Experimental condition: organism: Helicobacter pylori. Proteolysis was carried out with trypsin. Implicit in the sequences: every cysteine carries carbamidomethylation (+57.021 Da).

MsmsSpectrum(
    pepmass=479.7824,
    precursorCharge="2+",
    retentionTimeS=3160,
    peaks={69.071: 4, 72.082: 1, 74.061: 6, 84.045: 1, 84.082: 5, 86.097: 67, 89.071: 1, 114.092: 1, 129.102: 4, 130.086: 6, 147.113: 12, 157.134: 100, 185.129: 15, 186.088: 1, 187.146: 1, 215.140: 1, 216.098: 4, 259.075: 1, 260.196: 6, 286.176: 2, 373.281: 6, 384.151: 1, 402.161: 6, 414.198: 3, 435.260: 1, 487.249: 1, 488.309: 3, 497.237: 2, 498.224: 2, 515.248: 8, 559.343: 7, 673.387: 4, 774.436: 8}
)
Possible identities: {"AITNADLIK": "50%", "AITNADLLK": "50%"}
These differ only by I and L, which have the same mass.
Fragment matches (top candidate): 147.113 (y1), 260.196 (y2), 373.281 (y3), 488.309 (y4), 559.343 (y5), 673.387 (y6), 774.436 (y7), 185.129 (b2), 286.176 (b3), 129.102 (y1-H2O), 130.086 (y1-NH3), 435.260 (y8-H2O^2+), 157.134 (a2), 186.088 (internal NA), 187.146 (internal IT-CO), 215.140 (internal IT), 216.098 (internal TN), 402.161 (internal TNAD), 414.198 (internal NADL), 74.061 (imm(T)), 84.082 (imm(K-NH3)), 86.097 (imm(L/I))